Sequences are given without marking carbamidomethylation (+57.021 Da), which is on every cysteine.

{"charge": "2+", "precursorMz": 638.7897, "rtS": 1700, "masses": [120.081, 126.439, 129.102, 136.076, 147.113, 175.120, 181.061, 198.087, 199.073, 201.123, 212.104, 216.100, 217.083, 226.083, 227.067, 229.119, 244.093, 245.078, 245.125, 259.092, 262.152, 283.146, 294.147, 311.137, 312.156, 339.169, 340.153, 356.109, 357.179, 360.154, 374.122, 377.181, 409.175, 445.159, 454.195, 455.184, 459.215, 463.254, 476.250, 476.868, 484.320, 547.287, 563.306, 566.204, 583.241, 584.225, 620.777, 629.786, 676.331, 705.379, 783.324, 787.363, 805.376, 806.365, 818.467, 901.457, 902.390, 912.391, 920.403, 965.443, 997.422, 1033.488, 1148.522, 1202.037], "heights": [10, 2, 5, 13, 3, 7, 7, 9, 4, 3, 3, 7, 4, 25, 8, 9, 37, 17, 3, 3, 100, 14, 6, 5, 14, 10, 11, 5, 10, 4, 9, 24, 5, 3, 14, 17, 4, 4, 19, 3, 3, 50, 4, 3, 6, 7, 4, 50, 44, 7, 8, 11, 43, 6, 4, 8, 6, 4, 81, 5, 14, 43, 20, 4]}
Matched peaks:
175.120 y1
201.123 int(DI-CO)
216.100 a2
217.083 int(DE-CO)
226.083 b2-H2O
227.067 b2-NH3
229.119 int(DI)
244.093 b2
245.078 int(DE)
245.125 y2-NH3
259.092 int(EE)
262.152 y2
339.169 b3-H2O
340.153 b3-NH3
356.109 int(DEE-H2O)
357.179 b3
360.154 y3-NH3
374.122 int(DEE)
377.181 y3
445.159 int(DEEA)
454.195 b4-H2O
455.184 b4-NH3
476.250 y4
547.287 y5
583.241 b5-H2O
584.225 b5-NH3
629.786 parent-H2O²⁺
676.331 y6
783.324 b7-H2O
787.363 y7-H2O
805.376 y7
902.390 y8-H2O
920.403 y8
997.422 b9-H2O
1033.488 y9
1148.522 y10
Leading candidate: QDIDEEAVDSR
Assignment confidence: likely
Competing matches: none
Neutral mass: 1275.565 Da

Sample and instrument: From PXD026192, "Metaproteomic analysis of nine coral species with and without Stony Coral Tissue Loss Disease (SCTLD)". Sample conditions: organism: Diploria labyrinthiformis; material: coral nubbin (tissue with skeleton). Proteins were digested with trypsin. MS/MS acquired on Orbitrap Fusion Lumos.